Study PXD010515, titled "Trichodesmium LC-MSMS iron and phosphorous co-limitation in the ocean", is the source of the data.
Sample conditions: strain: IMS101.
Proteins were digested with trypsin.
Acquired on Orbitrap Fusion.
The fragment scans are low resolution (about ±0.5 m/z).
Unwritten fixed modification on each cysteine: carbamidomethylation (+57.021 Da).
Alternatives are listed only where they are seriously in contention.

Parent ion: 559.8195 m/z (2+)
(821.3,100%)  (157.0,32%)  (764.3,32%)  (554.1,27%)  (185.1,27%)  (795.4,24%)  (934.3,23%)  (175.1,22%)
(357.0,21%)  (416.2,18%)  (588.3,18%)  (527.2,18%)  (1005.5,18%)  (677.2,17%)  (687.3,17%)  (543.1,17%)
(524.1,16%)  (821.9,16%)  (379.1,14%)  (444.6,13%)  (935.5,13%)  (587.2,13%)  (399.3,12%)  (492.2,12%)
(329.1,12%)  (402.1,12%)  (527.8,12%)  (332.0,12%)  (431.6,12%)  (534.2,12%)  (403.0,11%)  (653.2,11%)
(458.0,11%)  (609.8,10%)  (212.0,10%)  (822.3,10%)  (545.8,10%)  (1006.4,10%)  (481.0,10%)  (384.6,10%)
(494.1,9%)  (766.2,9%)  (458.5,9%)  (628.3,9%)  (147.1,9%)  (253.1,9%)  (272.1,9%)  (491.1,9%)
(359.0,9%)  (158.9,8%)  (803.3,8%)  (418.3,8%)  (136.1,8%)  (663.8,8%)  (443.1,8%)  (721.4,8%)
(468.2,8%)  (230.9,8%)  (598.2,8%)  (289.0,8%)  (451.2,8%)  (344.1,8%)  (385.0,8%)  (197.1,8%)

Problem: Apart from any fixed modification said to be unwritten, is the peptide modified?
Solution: No modification to report.

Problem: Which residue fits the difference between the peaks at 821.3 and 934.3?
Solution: The separation is 113.0, consistent with leucine or isoleucine (L/I) at residue mass 113.1.

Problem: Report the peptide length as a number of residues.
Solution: 11 residues.

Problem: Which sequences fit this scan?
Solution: IAIGSGQLFGR, 0.99

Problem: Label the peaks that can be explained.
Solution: y8 at 821.3; a2 at 157.0; y7 at 764.3; b2 at 185.1; y9 at 934.3; y1 at 175.1; y10 at 1005.5; y6 at 677.2; y3 at 379.1; y9 M+1 at 935.5; y4 at 492.2; y10 M+1 at 1006.4; y8-H2O at 803.3; y9++ at 468.2

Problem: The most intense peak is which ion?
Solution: The peak at m/z 821.3 belongs to y8, i.e. the last 8 residues (GSGQLFGR), charge 1+.

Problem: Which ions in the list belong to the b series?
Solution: b2.

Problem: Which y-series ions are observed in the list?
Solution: y1, y3, y4, y6, y7, y8, y9 and y10.

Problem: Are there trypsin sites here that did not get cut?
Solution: It has none.